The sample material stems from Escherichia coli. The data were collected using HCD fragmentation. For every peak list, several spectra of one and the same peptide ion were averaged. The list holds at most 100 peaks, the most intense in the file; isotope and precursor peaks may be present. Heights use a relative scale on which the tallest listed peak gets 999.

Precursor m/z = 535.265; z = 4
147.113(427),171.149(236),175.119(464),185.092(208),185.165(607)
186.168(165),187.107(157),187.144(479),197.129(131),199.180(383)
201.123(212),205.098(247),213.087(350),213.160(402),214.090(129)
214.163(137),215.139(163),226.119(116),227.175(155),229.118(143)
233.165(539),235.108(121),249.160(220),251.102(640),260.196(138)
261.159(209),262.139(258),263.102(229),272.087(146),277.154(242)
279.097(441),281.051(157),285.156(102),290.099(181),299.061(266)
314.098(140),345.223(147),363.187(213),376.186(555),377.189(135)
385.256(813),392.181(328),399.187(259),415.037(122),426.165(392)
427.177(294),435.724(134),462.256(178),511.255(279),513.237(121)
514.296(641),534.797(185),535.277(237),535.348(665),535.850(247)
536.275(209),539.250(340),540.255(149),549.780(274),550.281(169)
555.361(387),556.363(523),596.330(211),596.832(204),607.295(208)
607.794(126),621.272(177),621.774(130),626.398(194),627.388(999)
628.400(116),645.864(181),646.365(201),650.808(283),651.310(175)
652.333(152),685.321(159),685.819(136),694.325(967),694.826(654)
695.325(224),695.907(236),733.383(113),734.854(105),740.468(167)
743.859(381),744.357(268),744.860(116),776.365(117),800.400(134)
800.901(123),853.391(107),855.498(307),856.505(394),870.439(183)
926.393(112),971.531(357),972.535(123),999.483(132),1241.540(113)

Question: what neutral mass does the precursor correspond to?
It is 2137.031 Da, since (m/z − 1.00728) × 4 gives that value.

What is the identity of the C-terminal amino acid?
That is lysine (K).

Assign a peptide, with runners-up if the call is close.
IFDYLVSSDVEHRDVTDK
Certainty: 0.99

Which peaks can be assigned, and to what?
147.113 (y1), 233.165 (a2), 261.159 (b2), 262.139 (y2), 272.087 (int(SSD-H2O)), 290.099 (int(SSD)), 363.187 (y3), 376.186 (b3), 377.189 (b3 M+1), 392.181 (int(DYL)), 426.165 (int(FDY)), 435.724 (y7 2+), 462.256 (y4), 511.255 (a4), 539.250 (b4), 540.255 (b4 M+1), 549.780 (y9 2+), 550.281 (y9 2+ M+1), 607.295 (y10 2+), 607.794 (y10 2+ M+1), 650.808 (y11 2+), 651.310 (y11 2+ M+1), 652.333 (b5), 685.321 (y12-H2O 2+), 685.819 (y12-H2O 2+ M+1), 694.325 (y12 2+), 694.826 (y12 2+ M+1), 695.325 (y12 2+ M+2), 733.383 (y6), 734.854 (y13-H2O 2+), 743.859 (y13 2+), 744.357 (y13 2+ M+1), 744.860 (y13 2+ M+2), 800.400 (y14 2+), 800.901 (y14 2+ M+1), 870.439 (y7), 999.483 (y8)

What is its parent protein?
Beta-1,6-galactofuranosyltransferase WbbI (wbbI, P37749), residues 143 to 160.